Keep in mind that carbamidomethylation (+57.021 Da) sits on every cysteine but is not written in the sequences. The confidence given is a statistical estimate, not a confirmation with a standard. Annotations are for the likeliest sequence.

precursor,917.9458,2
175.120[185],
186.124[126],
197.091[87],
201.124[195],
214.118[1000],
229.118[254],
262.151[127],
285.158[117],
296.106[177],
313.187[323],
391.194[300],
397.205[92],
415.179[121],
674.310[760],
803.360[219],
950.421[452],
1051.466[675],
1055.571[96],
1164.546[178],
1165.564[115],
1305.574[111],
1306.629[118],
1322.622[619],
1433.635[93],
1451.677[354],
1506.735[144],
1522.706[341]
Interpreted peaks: 175.120 = y1, 262.151 = y2, 391.194 = y3, 674.310 = y6, 803.360 = y7, 950.421 = y8, 1051.466 = y9, 1164.546 = y10, 1322.622 = y12, 1451.677 = y13, 1522.706 = y14, 214.118 = b2, 313.187 = b3, 1433.635 = y13-18, 197.091 = b2-17, 186.124 = a2, 285.158 = internal NVA
Putative peptide: VNVAEGTLTFEPADESR (0.99)
Modifications: none
Formula: C78H123N21O30
Precursor mass error: +1.4 ppm
Share of listed intensity explained: 81%
Bond coverage: 12 of 16
Protein match: Large ribosomal subunit protein uL6 (rplF, Q1LI52)
Protein positions: 43-59
Protein's organism: Cupriavidus metallidurans
Residues whose order the peaks leave open: V1-N2, G6-T7, P12-D14

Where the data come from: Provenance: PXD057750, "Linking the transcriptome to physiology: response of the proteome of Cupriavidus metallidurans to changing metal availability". In terms of species, the sample is from Cupriavidus metallidurans CH34. Sample details: medium: Tris-buffered mineral salt medium with sodium gluconate. The protease used was trypsin. Instrument and fragmentation method: Orbitrap Exploris 480, HCD.